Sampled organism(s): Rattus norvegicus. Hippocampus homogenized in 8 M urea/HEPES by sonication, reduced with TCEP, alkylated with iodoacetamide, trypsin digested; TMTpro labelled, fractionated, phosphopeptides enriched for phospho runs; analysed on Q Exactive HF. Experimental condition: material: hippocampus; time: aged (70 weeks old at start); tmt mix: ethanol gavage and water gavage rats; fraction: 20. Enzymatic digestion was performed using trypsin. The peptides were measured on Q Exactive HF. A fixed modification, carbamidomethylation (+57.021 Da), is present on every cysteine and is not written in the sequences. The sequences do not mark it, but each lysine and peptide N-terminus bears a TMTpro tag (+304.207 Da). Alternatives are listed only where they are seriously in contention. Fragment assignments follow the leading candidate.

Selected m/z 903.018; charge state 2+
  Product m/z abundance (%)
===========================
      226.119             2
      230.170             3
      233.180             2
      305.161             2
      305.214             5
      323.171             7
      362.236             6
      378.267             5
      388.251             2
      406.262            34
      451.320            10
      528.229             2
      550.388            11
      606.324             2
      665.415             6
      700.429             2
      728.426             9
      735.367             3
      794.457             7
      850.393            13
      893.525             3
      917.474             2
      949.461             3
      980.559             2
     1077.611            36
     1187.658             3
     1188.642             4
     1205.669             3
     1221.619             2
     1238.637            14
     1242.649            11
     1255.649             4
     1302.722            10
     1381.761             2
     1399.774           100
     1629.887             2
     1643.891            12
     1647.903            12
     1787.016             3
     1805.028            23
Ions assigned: 226.119 -> internal PQ, 305.214 -> tag ion, 323.171 -> internal PPQ, 378.267 -> a1, 406.262 -> b1, 451.320 -> y1, 528.229 -> internal PSVED, 550.388 -> y2, 606.324 -> internal PPQPSV, 665.415 -> y3, 700.429 -> a4, 728.426 -> b4, 794.457 -> y4, 893.525 -> y5, 980.559 -> y6, 1077.611 -> y7, 1187.658 -> y8-18, 1188.642 -> y8-17, 1205.669 -> y8, 1255.649 -> b9, 1302.722 -> y9, 1381.761 -> y10-18, 1399.774 -> y10, 1805.028 -> p
Peptide candidates:
1. TPPQPSVEDVK | 99%
Modified residues: only the fixed ones | Molecular formula: C68[13C]14H135N15[15N]4O25 | Theoretical neutral mass: 1804.0228 Da | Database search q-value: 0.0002 | Protein: Dmx-like 2 (Dmxl2, F1M3W5) | Protein positions: 2239-2249 | Taxon: Rattus norvegicus